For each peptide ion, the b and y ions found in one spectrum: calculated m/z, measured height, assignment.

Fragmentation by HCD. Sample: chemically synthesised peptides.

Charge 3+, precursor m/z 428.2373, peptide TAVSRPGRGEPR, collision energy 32
mz:173.092, RelativeIntensity:0.24, ann:b2
mz:175.119, RelativeIntensity:0.18, ann:y1
mz:272.172, RelativeIntensity:1.00, ann:y2
mz:384.709, RelativeIntensity:0.13, ann:y7²⁺
mz:413.238, RelativeIntensity:0.08, ann:b8²⁺
mz:441.749, RelativeIntensity:0.07, ann:b9²⁺
mz:458.236, RelativeIntensity:0.06, ann:y4
mz:506.270, RelativeIntensity:0.63, ann:b10²⁺
mz:506.276, RelativeIntensity:0.63, ann:y9²⁺
mz:515.294, RelativeIntensity:0.02, ann:b5
mz:554.797, RelativeIntensity:0.03, ann:b11²⁺
mz:555.810, RelativeIntensity:0.16, ann:y10²⁺
mz:591.329, RelativeIntensity:0.08, ann:y11²⁺
mz:768.411, RelativeIntensity:0.02, ann:y7

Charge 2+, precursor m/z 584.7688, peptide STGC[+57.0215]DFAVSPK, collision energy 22
mz:147.113, RelativeIntensity:0.02, ann:y1
mz:189.087, RelativeIntensity:0.63, ann:b2
mz:244.166, RelativeIntensity:0.25, ann:y2
mz:246.108, RelativeIntensity:0.03, ann:b3
mz:331.198, RelativeIntensity:0.80, ann:y3
mz:406.139, RelativeIntensity:0.09, ann:b4
mz:430.266, RelativeIntensity:0.09, ann:y4
mz:462.218, RelativeIntensity:0.06, ann:y8²⁺
mz:490.729, RelativeIntensity:0.30, ann:y9²⁺
mz:501.303, RelativeIntensity:0.14, ann:y5
mz:521.166, RelativeIntensity:0.08, ann:b5
mz:541.253, RelativeIntensity:0.23, ann:y10²⁺
mz:648.372, RelativeIntensity:0.13, ann:y6
mz:668.234, RelativeIntensity:0.04, ann:b6
mz:739.272, RelativeIntensity:0.04, ann:b7
mz:763.398, RelativeIntensity:0.28, ann:y7
mz:838.340, RelativeIntensity:0.18, ann:b8
mz:923.429, RelativeIntensity:0.16, ann:y8
mz:925.372, RelativeIntensity:0.06, ann:b9
mz:980.451, RelativeIntensity:1.00, ann:y9
mz:1081.498, RelativeIntensity:0.01, ann:y10

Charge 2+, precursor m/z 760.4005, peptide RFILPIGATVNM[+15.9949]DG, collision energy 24
mz:191.066, RelativeIntensity:0.01, ann:y2
mz:304.177, RelativeIntensity:0.02, ann:b2
mz:338.102, RelativeIntensity:0.23, ann:y3
mz:399.255, RelativeIntensity:0.01, ann:b7²⁺
mz:417.261, RelativeIntensity:0.20, ann:b3
mz:434.774, RelativeIntensity:0.01, ann:b8²⁺
mz:452.145, RelativeIntensity:0.53, ann:y4
mz:485.298, RelativeIntensity:0.04, ann:b9²⁺
mz:530.345, RelativeIntensity:1.00, ann:b4
mz:534.832, RelativeIntensity:0.01, ann:b10²⁺
mz:551.213, RelativeIntensity:0.10, ann:y5
mz:591.853, RelativeIntensity:0.07, ann:b11²⁺
mz:627.398, RelativeIntensity:0.03, ann:b5
mz:652.261, RelativeIntensity:0.17, ann:y6
mz:665.371, RelativeIntensity:0.40, ann:b12²⁺
mz:722.884, RelativeIntensity:0.06, ann:b13²⁺
mz:740.482, RelativeIntensity:0.36, ann:b6
mz:780.319, RelativeIntensity:0.14, ann:y8
mz:797.503, RelativeIntensity:0.09, ann:b7
mz:868.540, RelativeIntensity:0.30, ann:b8
mz:893.403, RelativeIntensity:0.01, ann:y9
mz:969.588, RelativeIntensity:0.17, ann:b9
mz:990.456, RelativeIntensity:0.46, ann:y10
mz:1068.656, RelativeIntensity:0.48, ann:b10
mz:1103.540, RelativeIntensity:0.09, ann:y11
mz:1182.699, RelativeIntensity:0.13, ann:b11
mz:1329.735, RelativeIntensity:0.01, ann:b12

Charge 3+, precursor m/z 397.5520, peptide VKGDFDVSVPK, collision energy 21
mz:147.113, RelativeIntensity:0.03, ann:y1
mz:172.121, RelativeIntensity:0.01, ann:y3²⁺
mz:200.613, RelativeIntensity:0.01, ann:b4²⁺
mz:215.637, RelativeIntensity:0.02, ann:y4²⁺
mz:228.171, RelativeIntensity:0.04, ann:b2
mz:244.166, RelativeIntensity:0.75, ann:y2
mz:265.171, RelativeIntensity:0.10, ann:y5²⁺
mz:274.147, RelativeIntensity:0.01, ann:b5²⁺
mz:331.661, RelativeIntensity:0.28, ann:b6²⁺
mz:343.234, RelativeIntensity:0.14, ann:y3
mz:381.195, RelativeIntensity:0.02, ann:b7²⁺
mz:396.219, RelativeIntensity:0.01, ann:y7²⁺
mz:400.219, RelativeIntensity:0.05, ann:b4
mz:424.711, RelativeIntensity:0.02, ann:b8²⁺
mz:430.266, RelativeIntensity:0.87, ann:y4
mz:529.334, RelativeIntensity:0.25, ann:y5
mz:546.290, RelativeIntensity:0.06, ann:y10²⁺
mz:547.287, RelativeIntensity:0.07, ann:b5
mz:644.361, RelativeIntensity:0.05, ann:y6
mz:662.314, RelativeIntensity:1.00, ann:b6
mz:761.383, RelativeIntensity:0.08, ann:b7
mz:848.415, RelativeIntensity:0.03, ann:b8
mz:947.483, RelativeIntensity:0.01, ann:b9

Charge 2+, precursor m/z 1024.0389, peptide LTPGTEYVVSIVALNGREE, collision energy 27
mz:148.060, RelativeIntensity:0.01, ann:y1
mz:215.139, RelativeIntensity:0.12, ann:b2
mz:369.213, RelativeIntensity:0.02, ann:b4
mz:433.204, RelativeIntensity:0.04, ann:y3
mz:470.261, RelativeIntensity:0.03, ann:b5
mz:490.226, RelativeIntensity:0.28, ann:y4
mz:599.304, RelativeIntensity:0.07, ann:b6
mz:604.269, RelativeIntensity:0.08, ann:y5
mz:717.353, RelativeIntensity:0.06, ann:y6
mz:762.367, RelativeIntensity:0.07, ann:b7
mz:788.390, RelativeIntensity:0.12, ann:y7
mz:861.435, RelativeIntensity:0.17, ann:b8
mz:887.458, RelativeIntensity:0.13, ann:y8
mz:916.973, RelativeIntensity:1.00, ann:y17²⁺
mz:950.512, RelativeIntensity:0.01, ann:b18²⁺
mz:960.504, RelativeIntensity:0.16, ann:b9
mz:967.497, RelativeIntensity:0.04, ann:y18²⁺
mz:1000.542, RelativeIntensity:0.05, ann:y9
mz:1047.536, RelativeIntensity:0.06, ann:b10
mz:1087.574, RelativeIntensity:0.14, ann:y10
mz:1160.620, RelativeIntensity:0.04, ann:b11
mz:1186.643, RelativeIntensity:0.12, ann:y11
mz:1259.688, RelativeIntensity:0.06, ann:b12
mz:1285.711, RelativeIntensity:0.06, ann:y12
mz:1330.725, RelativeIntensity:0.05, ann:b13
mz:1443.809, RelativeIntensity:0.03, ann:b14
mz:1448.774, RelativeIntensity:0.04, ann:y13
mz:1577.817, RelativeIntensity:0.01, ann:y14
mz:1832.939, RelativeIntensity:0.02, ann:y17

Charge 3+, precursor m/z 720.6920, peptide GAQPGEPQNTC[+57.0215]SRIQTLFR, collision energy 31
mz:129.066, RelativeIntensity:0.10, ann:b2
mz:175.119, RelativeIntensity:0.06, ann:y1
mz:257.124, RelativeIntensity:0.06, ann:b3
mz:322.187, RelativeIntensity:0.01, ann:y2
mz:540.241, RelativeIntensity:0.02, ann:b6
mz:590.816, RelativeIntensity:0.01, ann:y9²⁺
mz:641.340, RelativeIntensity:0.03, ann:y10²⁺
mz:698.362, RelativeIntensity:0.05, ann:y11²⁺
mz:762.391, RelativeIntensity:0.02, ann:y12²⁺
mz:810.917, RelativeIntensity:0.67, ann:y13²⁺
mz:875.439, RelativeIntensity:0.03, ann:y14²⁺
mz:903.949, RelativeIntensity:0.14, ann:y15²⁺
mz:952.476, RelativeIntensity:1.00, ann:y16²⁺

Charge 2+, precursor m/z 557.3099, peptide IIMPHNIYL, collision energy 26
mz:132.102, RelativeIntensity:0.60, ann:y1
mz:227.175, RelativeIntensity:0.65, ann:b2
mz:295.165, RelativeIntensity:0.15, ann:y2
mz:410.231, RelativeIntensity:0.17, ann:b7²⁺
mz:659.351, RelativeIntensity:0.35, ann:y5
mz:706.370, RelativeIntensity:0.35, ann:b6
mz:819.455, RelativeIntensity:0.39, ann:b7
mz:887.444, RelativeIntensity:1.00, ann:y7
mz:982.518, RelativeIntensity:0.38, ann:b8
mz:1000.528, RelativeIntensity:0.27, ann:y8

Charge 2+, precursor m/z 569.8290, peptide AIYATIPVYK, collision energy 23
mz:147.113, RelativeIntensity:0.02, ann:y1
mz:185.128, RelativeIntensity:0.37, ann:b2
mz:310.176, RelativeIntensity:0.03, ann:y2
mz:348.192, RelativeIntensity:0.22, ann:b3
mz:360.718, RelativeIntensity:0.01, ann:y6²⁺
mz:419.229, RelativeIntensity:0.09, ann:b4
mz:477.768, RelativeIntensity:0.42, ann:y8²⁺
mz:506.297, RelativeIntensity:0.28, ann:y4
mz:520.277, RelativeIntensity:0.04, ann:b5
mz:534.310, RelativeIntensity:0.02, ann:y9²⁺
mz:619.381, RelativeIntensity:0.12, ann:y5
mz:633.361, RelativeIntensity:0.01, ann:b6
mz:720.429, RelativeIntensity:0.56, ann:y6
mz:791.466, RelativeIntensity:0.48, ann:y7
mz:954.529, RelativeIntensity:1.00, ann:y8

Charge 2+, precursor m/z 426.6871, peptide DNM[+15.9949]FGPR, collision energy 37
mz:175.119, RelativeIntensity:0.42, ann:y1
mz:230.077, RelativeIntensity:0.25, ann:b2
mz:238.634, RelativeIntensity:0.01, ann:y4²⁺
mz:272.172, RelativeIntensity:0.40, ann:y2
mz:329.193, RelativeIntensity:1.00, ann:y3
mz:377.113, RelativeIntensity:0.12, ann:b3
mz:476.262, RelativeIntensity:0.80, ann:y4
mz:623.297, RelativeIntensity:0.08, ann:y5